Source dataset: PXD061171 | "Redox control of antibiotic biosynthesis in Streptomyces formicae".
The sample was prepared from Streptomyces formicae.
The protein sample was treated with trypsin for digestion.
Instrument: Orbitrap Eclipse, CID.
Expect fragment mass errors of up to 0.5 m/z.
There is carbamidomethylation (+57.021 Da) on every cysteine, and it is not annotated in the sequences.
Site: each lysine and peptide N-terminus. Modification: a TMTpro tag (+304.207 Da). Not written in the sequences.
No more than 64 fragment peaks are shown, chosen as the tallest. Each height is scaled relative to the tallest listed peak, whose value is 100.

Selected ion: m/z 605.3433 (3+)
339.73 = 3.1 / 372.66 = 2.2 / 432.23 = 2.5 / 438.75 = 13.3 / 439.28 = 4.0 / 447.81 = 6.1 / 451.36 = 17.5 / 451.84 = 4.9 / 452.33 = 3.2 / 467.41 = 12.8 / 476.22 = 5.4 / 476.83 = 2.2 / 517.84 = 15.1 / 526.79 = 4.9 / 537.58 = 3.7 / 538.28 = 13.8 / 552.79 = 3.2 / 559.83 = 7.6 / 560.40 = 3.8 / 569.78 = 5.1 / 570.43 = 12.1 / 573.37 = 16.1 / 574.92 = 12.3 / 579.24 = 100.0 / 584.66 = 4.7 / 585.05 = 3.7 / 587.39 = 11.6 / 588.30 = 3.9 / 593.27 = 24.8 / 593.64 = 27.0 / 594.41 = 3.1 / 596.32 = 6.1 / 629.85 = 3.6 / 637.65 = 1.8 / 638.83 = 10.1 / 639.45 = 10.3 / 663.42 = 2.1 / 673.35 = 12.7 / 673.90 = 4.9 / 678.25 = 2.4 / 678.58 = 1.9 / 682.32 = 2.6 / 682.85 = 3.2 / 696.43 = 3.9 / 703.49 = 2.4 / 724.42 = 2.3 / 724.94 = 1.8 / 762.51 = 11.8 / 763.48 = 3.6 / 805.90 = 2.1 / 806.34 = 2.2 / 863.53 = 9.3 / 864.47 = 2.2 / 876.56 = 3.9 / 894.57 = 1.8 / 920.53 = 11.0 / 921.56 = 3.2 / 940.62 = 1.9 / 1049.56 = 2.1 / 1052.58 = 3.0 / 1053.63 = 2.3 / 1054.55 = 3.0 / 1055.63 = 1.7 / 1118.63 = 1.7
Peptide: AGETVTGPTGTSK (prob. 99%)
Formula: C65[13C]14H134N16[15N]4O27; Matched intensity: 59%; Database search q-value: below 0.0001; Residues whose order the peaks leave open: A1-T4, P8-T9
What each peak is:
339.73 = 3.1 n/a / 372.66 = 2.2 n/a / 432.23 = 2.5 n/a / 438.75 = 13.3 y6-H2O++ / 439.28 = 4.0 n/a / 447.81 = 6.1 y6++ / 451.36 = 17.5 y1 / 451.84 = 4.9 n/a / 452.33 = 3.2 n/a / 467.41 = 12.8 y7-H2O++ / 476.22 = 5.4 y7++ / 476.83 = 2.2 n/a / 517.84 = 15.1 y8-H2O++ / 526.79 = 4.9 y8++ / 537.58 = 3.7 n/a / 538.28 = 13.8 y2 / 552.79 = 3.2 n/a / 559.83 = 7.6 b9++ / 560.40 = 3.8 n/a / 569.78 = 5.1 n/a / 570.43 = 12.1 n/a / 573.37 = 16.1 n/a / 574.92 = 12.3 n/a / 579.24 = 100.0 b10-H2O++ / 584.66 = 4.7 n/a / 585.05 = 3.7 n/a / 587.39 = 11.6 n/a / 588.30 = 3.9 n/a / 593.27 = 24.8 n/a / 593.64 = 27.0 n/a / 594.41 = 3.1 n/a / 596.32 = 6.1 n/a / 629.85 = 3.6 n/a / 637.65 = 1.8 n/a / 638.83 = 10.1 b11++ / 639.45 = 10.3 y3 / 663.42 = 2.1 b4 / 673.35 = 12.7 b12-H2O++ / 673.90 = 4.9 n/a / 678.25 = 2.4 n/a / 678.58 = 1.9 n/a / 682.32 = 2.6 n/a / 682.85 = 3.2 n/a / 696.43 = 3.9 y4 / 703.49 = 2.4 n/a / 724.42 = 2.3 n/a / 724.94 = 1.8 n/a / 762.51 = 11.8 b5 / 763.48 = 3.6 b5 isotope / 805.90 = 2.1 n/a / 806.34 = 2.2 n/a / 863.53 = 9.3 b6 / 864.47 = 2.2 b6 isotope / 876.56 = 3.9 y6-H2O / 894.57 = 1.8 y6 / 920.53 = 11.0 b7 / 921.56 = 3.2 b7 isotope / 940.62 = 1.9 n/a / 1049.56 = 2.1 n/a / 1052.58 = 3.0 y8 / 1053.63 = 2.3 y8 isotope / 1054.55 = 3.0 n/a / 1055.63 = 1.7 n/a / 1118.63 = 1.7 b9